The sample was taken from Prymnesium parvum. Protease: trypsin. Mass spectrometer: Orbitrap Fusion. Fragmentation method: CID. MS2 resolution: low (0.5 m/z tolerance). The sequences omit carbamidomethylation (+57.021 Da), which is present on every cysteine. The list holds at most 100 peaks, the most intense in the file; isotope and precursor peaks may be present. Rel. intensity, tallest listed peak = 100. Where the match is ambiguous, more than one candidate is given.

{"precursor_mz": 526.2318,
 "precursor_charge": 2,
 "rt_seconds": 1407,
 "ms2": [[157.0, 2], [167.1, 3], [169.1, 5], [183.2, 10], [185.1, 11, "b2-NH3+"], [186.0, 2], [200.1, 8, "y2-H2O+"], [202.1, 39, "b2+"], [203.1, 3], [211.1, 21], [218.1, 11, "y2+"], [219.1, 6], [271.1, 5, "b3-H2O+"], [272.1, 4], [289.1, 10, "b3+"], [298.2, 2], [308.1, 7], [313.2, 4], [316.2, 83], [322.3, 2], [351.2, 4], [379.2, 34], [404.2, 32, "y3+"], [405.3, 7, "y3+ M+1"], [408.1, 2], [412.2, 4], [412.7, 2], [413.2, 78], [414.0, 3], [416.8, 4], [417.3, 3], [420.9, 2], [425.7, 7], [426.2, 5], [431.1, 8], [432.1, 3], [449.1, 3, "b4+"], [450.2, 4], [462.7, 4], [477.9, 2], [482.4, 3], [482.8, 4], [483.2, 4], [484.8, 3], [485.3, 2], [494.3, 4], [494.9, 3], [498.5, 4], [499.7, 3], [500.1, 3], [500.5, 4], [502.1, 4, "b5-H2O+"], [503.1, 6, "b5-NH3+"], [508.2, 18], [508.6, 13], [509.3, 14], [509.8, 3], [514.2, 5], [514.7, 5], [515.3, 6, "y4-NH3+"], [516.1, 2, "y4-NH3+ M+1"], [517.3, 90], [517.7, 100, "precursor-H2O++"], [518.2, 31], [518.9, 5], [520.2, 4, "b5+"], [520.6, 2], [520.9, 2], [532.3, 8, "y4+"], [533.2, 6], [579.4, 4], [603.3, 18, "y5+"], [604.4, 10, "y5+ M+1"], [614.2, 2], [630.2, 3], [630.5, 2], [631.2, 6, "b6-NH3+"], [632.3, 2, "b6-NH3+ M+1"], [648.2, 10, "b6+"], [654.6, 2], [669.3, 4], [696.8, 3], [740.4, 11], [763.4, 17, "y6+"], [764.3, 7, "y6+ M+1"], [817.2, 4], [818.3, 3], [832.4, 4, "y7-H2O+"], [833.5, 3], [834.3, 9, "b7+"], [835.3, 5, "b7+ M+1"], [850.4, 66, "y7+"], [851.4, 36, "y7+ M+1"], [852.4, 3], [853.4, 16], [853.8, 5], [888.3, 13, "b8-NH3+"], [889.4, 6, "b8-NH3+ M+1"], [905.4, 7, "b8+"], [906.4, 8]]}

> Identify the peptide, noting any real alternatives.
SNSCAQWAK
Estimated confidence: near certain, 99%